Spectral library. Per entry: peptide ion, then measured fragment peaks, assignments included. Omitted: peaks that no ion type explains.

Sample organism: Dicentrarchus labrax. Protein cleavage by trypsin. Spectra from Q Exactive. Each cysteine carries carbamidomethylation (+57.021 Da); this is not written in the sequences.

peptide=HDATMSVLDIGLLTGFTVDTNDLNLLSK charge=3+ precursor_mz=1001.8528
215.139, 11 (internal LT); 228.134, 12 (internal LN); 229.118, 15 (internal LD); 234.145, 41 (y2); 253.093, 22 (b2);
318.147, 14 (internal MSV); 347.229, 34 (y3); 460.311, 15 (y4); 556.217, 18 (b5); 570.772, 34 (b11(2+));
574.355, 24 (y5); 643.251, 9 (b6); 687.440, 25 (y6); 724.307, 19 (b7-18); 742.317, 44 (b7);
802.466, 12 (y7); 837.390, 9 (b8-18); 855.401, 26 (b8); 916.507, 11 (y8); 917.514, 11 (y8+i);
952.417, 14 (b9-18); 970.429, 79 (b9); 1017.562, 32 (y9); 1083.511, 38 (b10); 1122.527, 13 (b11-18);
1132.579, 67 (y10); 1140.535, 100 (b11); 1231.651, 33 (y11); 1253.621, 50 (b12); 1332.703, 45 (y12);
1366.703, 30 (b13); 1467.752, 13 (b14); 1479.773, 16 (y13); 1524.766, 13 (b15); 1536.790, 24 (y14);
1637.839, 25 (y15)
Confidence in the match: 0.99

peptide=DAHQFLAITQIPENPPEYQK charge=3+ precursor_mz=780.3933
199.108, 12 (internal PE-28); 212.103, 6 (internal NP); 227.103, 28 (internal PE); 230.113, 20 (internal TQ); 242.150, 9 (internal QI);
324.132, 7 (b3); 324.155, 9 (y5-17(2+)); 341.145, 22 (internal PEN); 343.197, 5 (internal ITQ); 392.193, 5 (b7(2+));
438.199, 5 (internal PENP); 438.235, 9 (y3); 452.189, 17 (b4); 454.230, 7 (internal IPEN); 490.253, 9 (b9-18(2+));
499.259, 8 (b9(2+)); 551.264, 13 (y9(2+)); 599.257, 20 (b5); 615.277, 6 (internal PPEYQ); 712.341, 37 (b6);
743.374, 8 (y6-18); 761.382, 83 (y6); 783.378, 83 (b7); 858.399, 6 (y7-17); 875.426, 23 (y7);
896.462, 46 (b8); 979.500, 22 (b9-18); 997.518, 7 (b9); 1004.468, 7 (y8); 1084.502, 6 (y9-17);
1101.521, 100 (y9); 1107.558, 12 (b10-18); 1125.570, 15 (b10); 1214.609, 5 (y10); 1238.650, 7 (b11)
Confidence in the match: 0.99

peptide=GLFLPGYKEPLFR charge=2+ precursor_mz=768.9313
120.081, 100 (imm. F); 127.086, 3 (internal PG-28); 136.076, 8 (imm. Y); 143.118, 9 (a2); 155.081, 8 (internal PG);
171.113, 14 (b2); 175.119, 8 (y1); 183.149, 2 (internal LP-28); 211.144, 2 (internal LP); 233.165, 8 (internal LF-28);
261.159, 3 (internal LF); 268.165, 2 (internal LPG); 292.165, 2 (internal YK); 318.145, 5 (internal PGY); 318.181, 60 (b3);
322.188, 2 (y2); 403.269, 4 (a4); 415.232, 2 (internal FLPG); 431.265, 2 (b4); 446.239, 4 (internal PGYK);
476.766, 1 (y7(2+)); 505.276, 4 (y8(2+)); 515.297, 3 (y4-17); 532.324, 28 (y4); 544.799, 1 (y9-18(2+));
553.803, 39 (y9(2+)); 575.281, 3 (internal PGYKE); 610.345, 6 (y10(2+)); 610.846, 6 (y10(2+)+i); 643.352, 1 (y5-18);
661.365, 10 (y5); 683.879, 1 (y11(2+)); 684.379, 2 (y11(2+)+i); 789.460, 11 (y6); 952.525, 5 (y7);
1009.545, 12 (y8); 1088.589, 1 (y9-18); 1089.575, 4 (y9-17); 1106.598, 96 (y9); 1219.683, 4 (y10);
1366.751, 2 (y11)
Confidence in the match: 0.99

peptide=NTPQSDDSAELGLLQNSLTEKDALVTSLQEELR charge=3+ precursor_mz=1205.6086
288.203, 28 (y2); 295.140, 10 (b3-18); 313.151, 29 (b3); 417.247, 11 (y3); 428.178, 40 (internal PQSD);
510.229, 6 (b5-18); 543.205, 46 (internal PQSDD); 546.289, 13 (y4); 674.347, 24 (y5); 751.415, 7 (y13(2+));
751.916, 7 (y13(2+)+i); 787.431, 18 (y6); 874.462, 36 (y7); 966.519, 6 (y17(2+)); 975.510, 100 (y8);
1023.546, 10 (y18(2+)); 1024.044, 15 (y18(2+)+i); 1028.390, 7 (b10-17); 1074.579, 75 (y9); 1079.059, 9 (y19-17(2+));
1087.567, 9 (y19(2+)); 1088.070, 15 (y19(2+)+i); 1133.911, 37 (y31(3+)); 1135.596, 6 (y20-17(2+)); 1144.112, 17 (y20(2+));
1187.663, 39 (y10); 1199.935, 8 (p-17(3+)); 1229.164, 45 (y22(2+)); 1258.699, 46 (y11); 1285.708, 25 (y23(2+));
1286.209, 46 (y23(2+)+i); 1350.229, 16 (y24(2+)); 1373.728, 56 (y12); 1385.749, 15 (y25(2+)); 1429.260, 22 (y26(2+));
1486.780, 14 (y27(2+)); 1501.822, 26 (y13); 1544.293, 11 (y28(2+)); 1587.808, 36 (y29(2+)); 1630.864, 16 (y14);
1643.328, 6 (y30-17(2+)); 1700.369, 21 (y31(2+)); 1731.911, 27 (y15); 1845.003, 10 (y16); 1932.033, 12 (y17)
Confidence in the match: 0.99

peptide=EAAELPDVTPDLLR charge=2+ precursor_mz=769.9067
115.087, 2 (internal AA-28); 143.081, 3 (internal AA); 173.092, 6 (a2); 173.128, 3 (internal VT-28); 175.119, 5 (y1);
183.076, 3 (b2-18); 201.087, 34 (b2); 201.124, 2 (internal VT); 213.087, 7 (internal PD); 215.139, 3 (internal EL-28);
225.123, 2 (internal EL-18); 243.134, 6 (internal EL); 254.113, 8 (b3-18); 272.124, 14 (b3); 312.154, 3 (internal PDV);
314.171, 11 (internal AEL); 326.171, 3 (internal LPD); 340.186, 4 (internal ELP); 373.171, 3 (a4); 383.156, 9 (b4-18);
385.208, 4 (internal AAEL); 401.167, 14 (b4); 401.287, 11 (y3); 413.203, 3 (internal PDVT); 486.256, 4 (a5);
496.241, 2 (b5-18); 513.285, 5 (y9(2+)); 514.250, 4 (b5); 596.337, 2 (y5-17); 613.366, 12 (y5);
714.414, 11 (y6); 813.482, 20 (y7); 928.508, 7 (y8); 1008.541, 2 (y9-17); 1025.562, 100 (y9);
1138.646, 8 (y10); 1267.692, 2 (y11)
Confidence in the match: 0.99